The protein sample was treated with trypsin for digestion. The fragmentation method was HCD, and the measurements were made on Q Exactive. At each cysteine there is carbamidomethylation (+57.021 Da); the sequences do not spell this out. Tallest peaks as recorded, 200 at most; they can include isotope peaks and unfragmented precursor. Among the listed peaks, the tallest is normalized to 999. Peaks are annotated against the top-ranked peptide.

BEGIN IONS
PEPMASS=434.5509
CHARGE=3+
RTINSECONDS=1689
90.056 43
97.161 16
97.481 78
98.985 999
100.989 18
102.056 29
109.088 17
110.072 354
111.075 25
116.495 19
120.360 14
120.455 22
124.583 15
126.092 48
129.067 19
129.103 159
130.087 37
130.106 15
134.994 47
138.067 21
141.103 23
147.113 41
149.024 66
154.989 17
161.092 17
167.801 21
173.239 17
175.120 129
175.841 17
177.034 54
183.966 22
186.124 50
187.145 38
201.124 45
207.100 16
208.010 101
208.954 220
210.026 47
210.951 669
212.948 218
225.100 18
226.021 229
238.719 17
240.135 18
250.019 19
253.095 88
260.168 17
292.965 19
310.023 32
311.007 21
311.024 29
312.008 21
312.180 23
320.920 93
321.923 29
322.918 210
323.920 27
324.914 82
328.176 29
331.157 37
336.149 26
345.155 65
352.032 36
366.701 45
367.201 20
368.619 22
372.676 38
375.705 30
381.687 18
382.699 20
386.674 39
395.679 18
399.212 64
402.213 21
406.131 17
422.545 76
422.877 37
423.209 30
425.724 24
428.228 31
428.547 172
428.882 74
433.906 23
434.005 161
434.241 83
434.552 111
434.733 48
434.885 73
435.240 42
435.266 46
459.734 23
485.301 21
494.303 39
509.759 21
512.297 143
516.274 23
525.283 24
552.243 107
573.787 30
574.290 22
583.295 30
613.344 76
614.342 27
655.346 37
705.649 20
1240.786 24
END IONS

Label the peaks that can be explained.
175.120 y1
312.180 y2
399.212 y3
512.297 y4
613.344 y5
375.705 y6²⁺
525.283 y9²⁺
253.095 b2
552.243 b5
345.155 b6²⁺
395.679 b7²⁺
366.701 y6-H2O²⁺
459.734 y8-H2O²⁺
516.274 y9-H2O²⁺
573.787 y10-H2O²⁺
336.149 b6-H2O²⁺
386.674 b7-H2O²⁺
225.100 a2
428.547 precursor-H2O³⁺
434.552 precursor³⁺
110.072 H immonium
111.075 H immonium isotope
367.201 y6-H2O²⁺ isotope
428.882 precursor-H2O³⁺ isotope
434.885 precursor³⁺ isotope
574.290 y10-H2O²⁺ isotope
614.342 y5 isotope

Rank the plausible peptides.
HDIADHTISHR
Probability correct: 99%

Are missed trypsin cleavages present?
Missed cleavages: none.

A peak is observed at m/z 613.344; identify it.
The ion at m/z 613.344 is y5, corresponding to the last 5 residues (TISHR), charge 1+.

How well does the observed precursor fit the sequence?
The deviation from the calculated m/z of 434.5497 is +2.8 ppm.

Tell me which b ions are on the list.
b2, b5, b6 and b7.